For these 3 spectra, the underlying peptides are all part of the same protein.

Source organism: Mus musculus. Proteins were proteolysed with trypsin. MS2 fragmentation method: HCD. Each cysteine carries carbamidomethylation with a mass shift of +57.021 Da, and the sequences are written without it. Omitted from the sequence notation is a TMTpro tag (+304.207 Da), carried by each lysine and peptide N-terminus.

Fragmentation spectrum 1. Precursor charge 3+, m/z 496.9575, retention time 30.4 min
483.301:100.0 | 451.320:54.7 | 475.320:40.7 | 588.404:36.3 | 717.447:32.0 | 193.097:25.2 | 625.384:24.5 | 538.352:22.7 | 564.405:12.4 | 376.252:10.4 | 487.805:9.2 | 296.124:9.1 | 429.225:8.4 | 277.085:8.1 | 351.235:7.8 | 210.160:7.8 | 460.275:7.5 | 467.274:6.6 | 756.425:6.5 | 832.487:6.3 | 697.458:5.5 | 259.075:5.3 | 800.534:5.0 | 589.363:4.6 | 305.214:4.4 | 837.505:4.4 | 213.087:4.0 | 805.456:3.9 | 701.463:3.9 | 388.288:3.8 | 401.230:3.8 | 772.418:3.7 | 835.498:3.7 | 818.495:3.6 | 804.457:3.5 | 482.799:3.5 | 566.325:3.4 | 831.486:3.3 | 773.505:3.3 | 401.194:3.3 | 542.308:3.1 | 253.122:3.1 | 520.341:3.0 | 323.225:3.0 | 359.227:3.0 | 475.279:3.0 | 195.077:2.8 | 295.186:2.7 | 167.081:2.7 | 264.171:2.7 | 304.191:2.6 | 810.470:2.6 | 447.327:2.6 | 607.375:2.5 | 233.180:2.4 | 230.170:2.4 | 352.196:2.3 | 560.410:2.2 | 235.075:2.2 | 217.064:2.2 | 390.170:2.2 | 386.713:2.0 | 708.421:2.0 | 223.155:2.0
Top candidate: AVIEM(+15.99)SSK
Reliability: almost certain
Matched peaks:
| m/z | ion |
|---|---|
| 451.320 | y1+ +K |
| 538.352 | y2+ +S |
| 625.384 | y3+ +S |
| 772.418 | y4+ +M(+15.99) |
| 386.713 | y4++ |
| 376.252 | b1+ +A |
| 475.320 | b2+ +V |
| 588.404 | b3+ +I |
| 717.447 | b4+ +E |
| 520.341 | y2-H2O+ |
| 607.375 | y3-H2O+ |
| 304.191 | y3-H2O++ |
| 708.421 | y4-CH4SO+ |
| 447.327 | a2+ |
| 560.410 | a3+ |
| 217.064 | int(M(+15.99)S-H2O) |
| 235.075 | int(M(+15.99)S) |
| 259.075 | int(EM(+15.99)-H2O) |
| 277.085 | int(EM(+15.99)) |
| 390.170 | int(IEM(+15.99)) |
| 305.214 | cleaved tag |

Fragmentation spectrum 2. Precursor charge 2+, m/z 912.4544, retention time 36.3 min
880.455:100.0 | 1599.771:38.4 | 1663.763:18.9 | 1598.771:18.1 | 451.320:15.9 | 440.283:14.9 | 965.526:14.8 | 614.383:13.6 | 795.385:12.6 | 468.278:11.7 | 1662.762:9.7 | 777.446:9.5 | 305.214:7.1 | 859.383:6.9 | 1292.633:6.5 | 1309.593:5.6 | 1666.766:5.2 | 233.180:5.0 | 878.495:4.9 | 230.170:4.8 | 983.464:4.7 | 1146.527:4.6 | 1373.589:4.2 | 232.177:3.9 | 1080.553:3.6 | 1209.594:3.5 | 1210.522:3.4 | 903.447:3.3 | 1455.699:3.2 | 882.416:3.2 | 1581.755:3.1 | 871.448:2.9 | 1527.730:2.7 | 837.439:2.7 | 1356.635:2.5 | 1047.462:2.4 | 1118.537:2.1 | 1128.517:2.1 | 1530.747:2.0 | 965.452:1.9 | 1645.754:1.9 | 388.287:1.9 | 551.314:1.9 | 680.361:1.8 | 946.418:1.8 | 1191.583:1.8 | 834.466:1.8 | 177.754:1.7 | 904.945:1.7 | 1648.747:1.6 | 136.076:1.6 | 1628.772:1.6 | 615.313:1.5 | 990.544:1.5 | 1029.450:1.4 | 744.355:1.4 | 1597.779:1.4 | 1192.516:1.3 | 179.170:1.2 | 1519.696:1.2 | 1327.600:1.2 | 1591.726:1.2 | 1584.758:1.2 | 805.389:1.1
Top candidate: YM(+15.99)EDSTYYK
Reliability: almost certain
Matched peaks:
| m/z | ion |
|---|---|
| 451.320 | y1+ +K |
| 614.383 | y2+ +Y |
| 777.446 | y3+ +Y |
| 878.495 | y4+ +T |
| 965.526 | y5+ +S |
| 1080.553 | y6+ +D |
| 1209.594 | y7+ +E |
| 1356.635 | y8+ +M(+15.99) |
| 468.278 | b1+ +Y |
| 615.313 | b2+ +M(+15.99) |
| 744.355 | b3+ +E |
| 859.383 | b4+ +D |
| 946.418 | b5+ +S |
| 1047.462 | b6+ +T |
| 1210.522 | b7+ +Y |
| 1373.589 | b8+ +Y |
| 1191.583 | y7-H2O+ |
| 1292.633 | y8-CH4SO+ |
| 551.314 | b2-CH4SO+ |
| 680.361 | b3-CH4SO+ |
| 795.385 | b4-CH4SO+ |
| 882.416 | b5-CH4SO+ |
| 983.464 | b6-CH4SO+ |
| 1029.450 | b6-H2O+ |
| 1146.527 | b7-CH4SO+ |
| 1192.516 | b7-H2O+ |
| 1309.593 | b8-CH4SO+ |
| 440.283 | a1+ |
| 880.455 | prec-CH4SO++ |
| 903.447 | prec-H2O++ |
| 136.076 | Y immonium |
| 305.214 | cleaved tag |

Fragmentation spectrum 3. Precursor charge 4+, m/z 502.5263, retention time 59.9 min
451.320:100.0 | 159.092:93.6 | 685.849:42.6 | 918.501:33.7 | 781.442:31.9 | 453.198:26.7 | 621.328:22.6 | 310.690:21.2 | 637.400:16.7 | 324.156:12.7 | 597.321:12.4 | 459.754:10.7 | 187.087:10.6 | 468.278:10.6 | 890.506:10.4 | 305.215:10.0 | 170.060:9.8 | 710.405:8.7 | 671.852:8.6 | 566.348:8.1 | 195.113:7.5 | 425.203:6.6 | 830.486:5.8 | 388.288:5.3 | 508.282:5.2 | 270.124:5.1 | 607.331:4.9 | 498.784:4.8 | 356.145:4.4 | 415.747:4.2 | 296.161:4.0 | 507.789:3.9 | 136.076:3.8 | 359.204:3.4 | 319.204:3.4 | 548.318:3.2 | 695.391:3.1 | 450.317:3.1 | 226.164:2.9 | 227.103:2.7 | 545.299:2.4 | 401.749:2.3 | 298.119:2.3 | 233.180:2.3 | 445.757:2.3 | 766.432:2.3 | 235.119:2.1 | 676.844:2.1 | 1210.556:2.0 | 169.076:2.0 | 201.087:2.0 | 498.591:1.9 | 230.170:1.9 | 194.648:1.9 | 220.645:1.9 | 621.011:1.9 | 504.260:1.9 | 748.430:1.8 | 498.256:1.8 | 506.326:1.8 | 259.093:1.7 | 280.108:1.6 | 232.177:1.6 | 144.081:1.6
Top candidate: YELAHPPEEWK
Reliability: almost certain
Matched peaks:
| m/z | ion |
|---|---|
| 451.320 | y1+ +K |
| 226.164 | y1++ |
| 637.400 | y2+ +W |
| 319.204 | y2++ |
| 545.299 | y6++ |
| 468.278 | b1+ +Y |
| 597.321 | b2+ +E |
| 710.405 | b3+ +L |
| 781.442 | b4+ +A |
| 918.501 | b5+ +H |
| 459.754 | b5++ |
| 508.282 | b6++ +P |
| 621.328 | b8++ +PE |
| 685.849 | b9++ +E |
| 310.690 | y2-NH3++ |
| 748.430 | y3-H2O+ |
| 676.844 | b9-H2O++ |
| 890.506 | a5+ |
| 195.113 | int(PP) |
| 227.103 | int(PE) |
| 235.119 | int(HP) |
| 259.093 | int(EE) |
| 324.156 | int(PPE) |
| 356.145 | int(PEE) |
| 453.198 | int(PPEE) |
| 136.076 | Y immonium |
| 159.092 | W immonium |
| 305.215 | cleaved tag |

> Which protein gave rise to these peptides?
Focal adhesion kinase 1 (Ptk2, P34152).

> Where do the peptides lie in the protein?
YELAHPPEEWK (111-121), YMEDSTYYK (570-578), AVIEMSSK (934-941).

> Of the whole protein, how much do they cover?
3% coverage, from 28 of 1052 residues.